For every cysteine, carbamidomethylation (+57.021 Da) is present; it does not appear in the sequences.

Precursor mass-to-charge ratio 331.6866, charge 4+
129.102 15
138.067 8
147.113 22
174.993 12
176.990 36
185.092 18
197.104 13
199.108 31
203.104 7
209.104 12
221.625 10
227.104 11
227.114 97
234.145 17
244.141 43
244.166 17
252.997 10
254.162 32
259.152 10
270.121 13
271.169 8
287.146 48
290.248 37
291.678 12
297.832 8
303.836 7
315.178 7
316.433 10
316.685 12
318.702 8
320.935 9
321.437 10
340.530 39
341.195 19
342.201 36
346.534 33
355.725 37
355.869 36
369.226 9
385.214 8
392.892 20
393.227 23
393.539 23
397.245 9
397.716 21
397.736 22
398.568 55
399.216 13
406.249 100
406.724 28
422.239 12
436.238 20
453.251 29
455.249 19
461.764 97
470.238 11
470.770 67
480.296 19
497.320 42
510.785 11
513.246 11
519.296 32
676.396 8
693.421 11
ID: [Carbamyl]-SRPETGRPRPK
Confidence: high
Mods: carbamylation on the N-terminus
Elemental formula: C54H94N22O17
Theoretical neutral mass: 1322.7167 Da
Error: +0.4 ppm
Matched intensity: 50%
Backbone bonds with an ion: 8 of 10
Observed mass: 1322.717 Da
Interpreted peaks: 129.102 y1-H2O, 147.113 y1, 199.108 int(PE-CO), 227.104 int(PE), 244.166 y2, 254.162 int(RP), 259.152 a2, 270.121 b2-NH3, 271.169 y7+++, 287.146 b2, 315.178 int(TGR), 318.702 y5-NH3++, 346.534 y9+++, 355.725 y6++, 397.245 y7-H2O++, 397.736 y7-NH3++, 398.568 y10+++, 406.249 y7++, 461.764 y8-H2O++, 470.770 y8++, 480.296 y4-NH3, 497.320 y4, 510.785 y9-NH3++, 513.246 b4, 519.296 y9++, 693.421 y6-NH3

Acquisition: Sample source (organism): Homo sapiens. Sample details: clinical group: histologically normal; time: adult; material: monocytes; extract: basic reversed-phase peptide fractionation; method: basic reversed-phase fractionation, LTQ Orbitrap Elite; fraction: 10. Enzyme: trypsin. Fragmentation used: HCD.